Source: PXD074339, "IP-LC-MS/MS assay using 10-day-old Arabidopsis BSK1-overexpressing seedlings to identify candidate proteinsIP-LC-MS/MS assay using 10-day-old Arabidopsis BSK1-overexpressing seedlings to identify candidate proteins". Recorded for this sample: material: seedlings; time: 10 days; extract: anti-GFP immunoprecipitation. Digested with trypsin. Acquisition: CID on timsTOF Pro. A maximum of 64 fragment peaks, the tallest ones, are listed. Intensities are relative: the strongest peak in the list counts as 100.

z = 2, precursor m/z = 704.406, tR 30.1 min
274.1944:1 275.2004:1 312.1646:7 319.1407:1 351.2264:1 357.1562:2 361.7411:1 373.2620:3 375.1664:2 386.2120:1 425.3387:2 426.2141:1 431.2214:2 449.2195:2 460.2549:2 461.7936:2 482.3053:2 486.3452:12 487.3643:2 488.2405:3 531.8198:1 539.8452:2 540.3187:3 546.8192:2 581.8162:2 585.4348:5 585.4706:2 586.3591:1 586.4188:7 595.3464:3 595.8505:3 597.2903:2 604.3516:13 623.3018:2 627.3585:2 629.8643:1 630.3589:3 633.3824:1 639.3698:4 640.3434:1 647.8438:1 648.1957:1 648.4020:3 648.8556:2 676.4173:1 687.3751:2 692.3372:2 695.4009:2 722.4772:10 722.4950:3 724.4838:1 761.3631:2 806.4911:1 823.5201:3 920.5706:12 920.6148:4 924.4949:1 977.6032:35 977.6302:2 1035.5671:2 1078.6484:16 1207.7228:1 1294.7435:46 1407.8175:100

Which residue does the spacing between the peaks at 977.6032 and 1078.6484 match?
Measured gap 101.0452 versus residue mass 101.0477: a match to threonine (T).

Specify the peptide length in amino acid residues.
13 residues in total.

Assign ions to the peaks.
y2+ = 274.1944; y3+ = 373.2620; y4+ = 486.3452; y6+ = 722.4772; y6++ = 361.7411; y7+ = 823.5201; y8+ = 920.5706; y9+ = 977.6032; y10+ = 1078.6484; y11++ = 604.3516; y12+ = 1294.7435; b4+ = 431.2214; b5+ = 488.2405; b10+ = 1035.5671; y7-NH3+ = 806.4911; y11-H2O++ = 595.3464; parent-H2O++ = 695.4009; parent+ = 1407.8175; y11-H2O++ 13C = 595.8505

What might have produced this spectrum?
ISETGPTHVLVVR
Posterior probability: 99%

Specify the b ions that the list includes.
b4, b5 and b10.

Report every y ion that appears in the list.
y2, y3, y4, y6, y7, y8, y9, y10, y11 and y12.